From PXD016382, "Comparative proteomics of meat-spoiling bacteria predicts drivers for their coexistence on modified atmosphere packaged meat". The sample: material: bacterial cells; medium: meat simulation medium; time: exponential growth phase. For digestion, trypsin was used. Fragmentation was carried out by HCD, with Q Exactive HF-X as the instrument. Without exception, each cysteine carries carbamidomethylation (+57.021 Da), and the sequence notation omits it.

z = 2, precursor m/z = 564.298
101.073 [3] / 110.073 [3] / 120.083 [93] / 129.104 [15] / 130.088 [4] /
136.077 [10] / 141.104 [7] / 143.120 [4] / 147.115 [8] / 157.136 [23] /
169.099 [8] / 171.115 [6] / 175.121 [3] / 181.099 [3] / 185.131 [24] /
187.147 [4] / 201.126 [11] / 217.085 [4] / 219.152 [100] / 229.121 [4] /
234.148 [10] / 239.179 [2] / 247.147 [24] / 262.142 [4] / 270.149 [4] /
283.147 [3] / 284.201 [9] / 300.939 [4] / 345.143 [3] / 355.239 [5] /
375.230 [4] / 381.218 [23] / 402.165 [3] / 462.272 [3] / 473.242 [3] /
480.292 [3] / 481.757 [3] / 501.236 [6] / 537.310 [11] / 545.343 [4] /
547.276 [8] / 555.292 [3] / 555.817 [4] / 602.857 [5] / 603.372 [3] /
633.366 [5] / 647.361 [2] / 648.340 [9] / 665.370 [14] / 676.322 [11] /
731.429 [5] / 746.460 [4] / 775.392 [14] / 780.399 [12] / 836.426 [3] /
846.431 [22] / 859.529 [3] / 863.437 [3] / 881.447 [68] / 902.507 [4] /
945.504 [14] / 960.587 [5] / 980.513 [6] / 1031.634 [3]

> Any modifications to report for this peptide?
No modification to report.

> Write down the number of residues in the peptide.
10 residues.

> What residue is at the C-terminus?
Lysine (K)

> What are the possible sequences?
#1 FVTDQGVFSK [99%]

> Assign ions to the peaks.
219.152: a2
120.083: imm F
881.447: y8
247.147: b2
381.218: y3
129.104: y1-H2O
665.370: y6
780.399: y7
201.126: internal VT
537.310: y5
234.148: y2
648.340: y6-NH3
147.115: y1
980.513: y9
130.088: y1-NH3
217.085: internal TD
402.165: internal TDQG
555.292: parent-H2O++
101.073: imm Q
480.292: y4
462.272: y4-H2O
863.437: y8-H2O
345.143: internal TDQ
481.757: y9-H2O++
647.361: y6-H2O